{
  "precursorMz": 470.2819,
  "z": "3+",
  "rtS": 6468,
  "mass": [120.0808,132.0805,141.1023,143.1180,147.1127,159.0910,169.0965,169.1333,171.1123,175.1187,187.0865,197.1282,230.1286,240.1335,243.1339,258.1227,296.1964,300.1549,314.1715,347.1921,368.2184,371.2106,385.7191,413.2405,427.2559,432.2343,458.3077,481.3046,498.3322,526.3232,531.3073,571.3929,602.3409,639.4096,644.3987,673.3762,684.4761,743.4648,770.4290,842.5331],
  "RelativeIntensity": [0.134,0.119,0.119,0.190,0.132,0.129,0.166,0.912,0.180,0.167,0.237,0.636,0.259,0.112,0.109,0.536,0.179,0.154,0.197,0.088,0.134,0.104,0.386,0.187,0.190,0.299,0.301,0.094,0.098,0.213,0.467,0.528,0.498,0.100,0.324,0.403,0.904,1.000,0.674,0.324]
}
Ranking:
1. VAELLLPAAVAWR 99%
Mods: none
Calculated monoisotopic mass: 1407.8238 Da
Intensity explained: 38%
Cleavages seen: 10 of 12
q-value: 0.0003
Source protein: Queuosine 5'-phosphate N-glycosylase/hydrolase (Qng1, A6KAK3)
Protein positions: 33-45
Neutral mass: 1407.824 Da
Stretches of unproven order: V1-A2, A11-W12
Fragment ions: 143.1180 (a2); 159.0910 (W immonium); 171.1123 (b2); 175.1187 (y1); 240.1335 (int PAA); 300.1549 (b3); 314.1715 (int AEL); 385.7191 (y7²⁺); 413.2405 (b4); 427.2559 (int AELL); 432.2343 (y3); 526.3232 (b5); 531.3073 (y4); 602.3409 (y5); 639.4096 (b6); 673.3762 (y6); 770.4290 (y7)

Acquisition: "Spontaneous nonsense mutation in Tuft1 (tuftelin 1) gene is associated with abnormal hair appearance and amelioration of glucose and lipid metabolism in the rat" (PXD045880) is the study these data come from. Sampled organism(s): Rattus norvegicus. The study asks how a spontaneous nonsense mutation in the Tuft1 gene, found in the BXH6 recombinant inbred rat strain, affects glucose and lipid metabolism. Liver proteomes of four wild-type and four Tuft1 mutant BXH6 rats were compared by label-free DDA proteomics. The sample: strain: BXH6 recombinant inbred; material: liver; genotype: Tuft1 nonsense mutant. Digestion protease: trypsin. The instrument was Orbitrap Exploris 480, and the fragmentation method was HCD.